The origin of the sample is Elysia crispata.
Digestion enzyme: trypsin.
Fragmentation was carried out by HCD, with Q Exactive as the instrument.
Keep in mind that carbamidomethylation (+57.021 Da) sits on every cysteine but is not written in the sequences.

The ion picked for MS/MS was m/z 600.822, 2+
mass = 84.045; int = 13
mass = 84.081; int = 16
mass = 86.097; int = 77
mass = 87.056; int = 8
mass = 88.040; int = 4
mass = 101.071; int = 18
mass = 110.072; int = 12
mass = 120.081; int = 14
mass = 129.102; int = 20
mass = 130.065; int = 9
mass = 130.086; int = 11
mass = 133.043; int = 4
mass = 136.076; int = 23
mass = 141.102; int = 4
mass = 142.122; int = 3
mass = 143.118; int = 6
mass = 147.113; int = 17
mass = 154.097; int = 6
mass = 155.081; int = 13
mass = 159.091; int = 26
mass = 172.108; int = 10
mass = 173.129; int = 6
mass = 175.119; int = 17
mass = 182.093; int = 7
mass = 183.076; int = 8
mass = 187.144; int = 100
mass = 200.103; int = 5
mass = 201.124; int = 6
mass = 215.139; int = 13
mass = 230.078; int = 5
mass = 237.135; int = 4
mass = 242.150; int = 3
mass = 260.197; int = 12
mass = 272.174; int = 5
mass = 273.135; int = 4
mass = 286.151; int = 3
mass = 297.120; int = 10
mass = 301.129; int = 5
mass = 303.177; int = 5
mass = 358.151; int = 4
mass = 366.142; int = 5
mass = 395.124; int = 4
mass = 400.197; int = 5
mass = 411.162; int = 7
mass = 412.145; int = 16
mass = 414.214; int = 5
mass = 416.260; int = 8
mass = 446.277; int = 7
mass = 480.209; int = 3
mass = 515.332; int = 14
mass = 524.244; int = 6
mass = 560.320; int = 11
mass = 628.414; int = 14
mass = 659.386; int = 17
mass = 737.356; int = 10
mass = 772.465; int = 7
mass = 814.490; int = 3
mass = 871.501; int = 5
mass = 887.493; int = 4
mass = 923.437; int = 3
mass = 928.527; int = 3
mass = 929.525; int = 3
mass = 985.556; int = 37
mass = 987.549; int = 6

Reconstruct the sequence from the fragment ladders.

A precursor at m/z 600.822 with charge 2+ means a neutral mass of 1199.629 Da.

From a start of water plus a proton (19.018), the y ions read from the C-terminal end:
y1 147.113: +128.095 = K
y2 260.197: +113.084 = L/I
y3 446.277: +186.080 = W
y4 560.320: +114.043 = N
y5 659.386: +99.066 = V
y6 772.465: +113.079 = L/I
y7 887.493: +115.028 = D
The gap from the last y ion to the whole peptide (MH+) is 313.14, which corresponds to an unresolved gap

Together the steps give [313.14]DLVNWLK, with each open stretch written as its mass. Each L may be isoleucine.

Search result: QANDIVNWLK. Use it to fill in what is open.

313.14: QAN, 313.139 by calculation
Whole peptide: calculated 1199.630 Da, measured 1199.629.

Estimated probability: 99%
Annotated peaks:
  84.045 imm(Q-NH3)
  84.081 imm(K-NH3)
  86.097 imm(L/I)
  87.056 imm(N)
  88.040 imm(D)
  101.071 a1
  129.102 y1-H2O
  130.086 y1-NH3
  147.113 y1
  159.091 imm(W)
  172.108 a2
  182.093 b2-H2O
  183.076 b2-NH3
  200.103 b2
  260.197 y2
  286.151 a3
  297.120 b3-NH3
  400.197 internal VNW
  411.162 b4-H2O
  412.145 b4-NH3
  414.214 internal NWL
  446.277 y3
  524.244 b5-H2O
  560.320 y4
  659.386 y5
  737.356 b7-H2O
  772.465 y6
  887.493 y7
  923.437 b8-H2O